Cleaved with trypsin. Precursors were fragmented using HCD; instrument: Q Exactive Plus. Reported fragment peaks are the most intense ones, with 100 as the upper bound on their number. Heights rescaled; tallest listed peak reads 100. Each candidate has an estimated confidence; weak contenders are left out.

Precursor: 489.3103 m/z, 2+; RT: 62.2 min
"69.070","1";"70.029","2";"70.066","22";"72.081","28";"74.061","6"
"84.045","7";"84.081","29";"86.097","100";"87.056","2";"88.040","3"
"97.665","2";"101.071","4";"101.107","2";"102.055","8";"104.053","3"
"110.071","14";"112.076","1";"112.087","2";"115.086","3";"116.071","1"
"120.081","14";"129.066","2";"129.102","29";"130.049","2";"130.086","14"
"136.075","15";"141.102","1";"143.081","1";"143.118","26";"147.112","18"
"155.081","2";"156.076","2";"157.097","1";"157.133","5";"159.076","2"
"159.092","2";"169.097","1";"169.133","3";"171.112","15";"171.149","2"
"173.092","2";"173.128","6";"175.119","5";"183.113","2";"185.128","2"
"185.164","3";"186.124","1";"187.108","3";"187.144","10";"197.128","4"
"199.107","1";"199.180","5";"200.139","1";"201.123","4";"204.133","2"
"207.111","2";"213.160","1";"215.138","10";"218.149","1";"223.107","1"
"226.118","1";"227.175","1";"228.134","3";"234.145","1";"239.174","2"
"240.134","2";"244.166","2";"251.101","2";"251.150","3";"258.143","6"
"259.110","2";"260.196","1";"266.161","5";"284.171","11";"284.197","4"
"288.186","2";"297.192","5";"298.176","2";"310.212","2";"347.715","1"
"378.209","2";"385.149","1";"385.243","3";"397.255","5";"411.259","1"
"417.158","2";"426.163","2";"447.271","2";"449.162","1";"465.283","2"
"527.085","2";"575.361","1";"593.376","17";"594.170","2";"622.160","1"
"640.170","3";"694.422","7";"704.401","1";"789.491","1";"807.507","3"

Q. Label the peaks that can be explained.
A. 147.112 = y1 | 284.171 = y2 | 397.255 = y3 | 593.376 = y5 | 297.192 = y5++ | 694.422 = y6 | 347.715 = y6++ | 807.507 = y7 | 171.112 = b2 | 284.197 = b3 | 385.243 = b4 | 129.102 = y1-H2O | 130.086 = y1-NH3 | 266.161 = y2-H2O | 789.491 = y7-H2O | 143.118 = a2 | 169.133 = internal PV-CO | 185.164 = internal VI-CO | 187.144 = internal LT-CO | 197.128 = internal PV | 199.107 = internal TP | 199.180 = internal LL-CO | 213.160 = internal VI | 215.138 = internal LT | 227.175 = internal LL | 251.150 = internal IH | 298.176 = internal TPV | 310.212 = internal PVI | 411.259 = internal LTPV | 447.271 = internal PVIH | 70.066 = imm(P) | 72.081 = imm(V) | 74.061 = imm(T) | 84.081 = imm(K-NH3) | 86.097 = imm(L/I) | 101.107 = imm(K) | 110.071 = imm(H)

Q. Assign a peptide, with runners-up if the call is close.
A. GLLTPVIHK
Estimated confidence: near certain
Next best: none in contention

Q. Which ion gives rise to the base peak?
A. Peak m/z 86.097 -> imm(L/I): the immonium ion of leucine or isoleucine.

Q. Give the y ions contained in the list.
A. y1, y2, y3, y5, y6 and y7.

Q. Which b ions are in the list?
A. b2, b3 and b4.

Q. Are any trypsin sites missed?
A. There are none.